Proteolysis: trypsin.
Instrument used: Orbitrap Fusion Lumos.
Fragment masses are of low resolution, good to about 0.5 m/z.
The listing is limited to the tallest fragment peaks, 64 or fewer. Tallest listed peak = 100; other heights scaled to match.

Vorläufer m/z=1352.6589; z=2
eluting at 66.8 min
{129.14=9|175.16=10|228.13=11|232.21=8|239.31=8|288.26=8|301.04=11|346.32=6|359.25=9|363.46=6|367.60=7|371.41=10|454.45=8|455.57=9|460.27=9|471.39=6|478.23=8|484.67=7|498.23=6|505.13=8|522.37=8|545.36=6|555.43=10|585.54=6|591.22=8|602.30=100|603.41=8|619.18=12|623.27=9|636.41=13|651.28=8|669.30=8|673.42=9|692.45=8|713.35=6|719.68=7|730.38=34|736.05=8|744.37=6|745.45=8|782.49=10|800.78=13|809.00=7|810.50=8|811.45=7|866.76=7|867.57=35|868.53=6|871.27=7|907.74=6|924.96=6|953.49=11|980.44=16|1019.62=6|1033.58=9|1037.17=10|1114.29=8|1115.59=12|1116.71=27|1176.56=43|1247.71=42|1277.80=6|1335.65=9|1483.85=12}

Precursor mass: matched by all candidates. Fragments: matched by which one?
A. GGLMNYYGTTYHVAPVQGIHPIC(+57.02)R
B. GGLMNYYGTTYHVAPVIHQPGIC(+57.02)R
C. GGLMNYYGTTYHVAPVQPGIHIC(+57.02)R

Choice B (GGLMNYYGTTYHVAPVIHQPGIC(+57.02)R). b and y ions matched to peaks: 13 for A, 16 for B and 13 for C.

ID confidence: 99%
Peak annotations: y1 (175.16) | b3 (228.13) | b4 (359.25) | y5 (602.30) | y5+i (603.41) | b6-17 (619.18) | b6 (636.41) | y6-17 (713.35) | y6 (730.38) | b7-17 (782.49) | y7 (867.57) | y7+i (868.53) | y16^2 (924.96) | y17^2 (953.49) | y8 (980.44) | y19^2 (1116.71) | y10 (1176.56) | y11 (1247.71) | y13 (1483.85)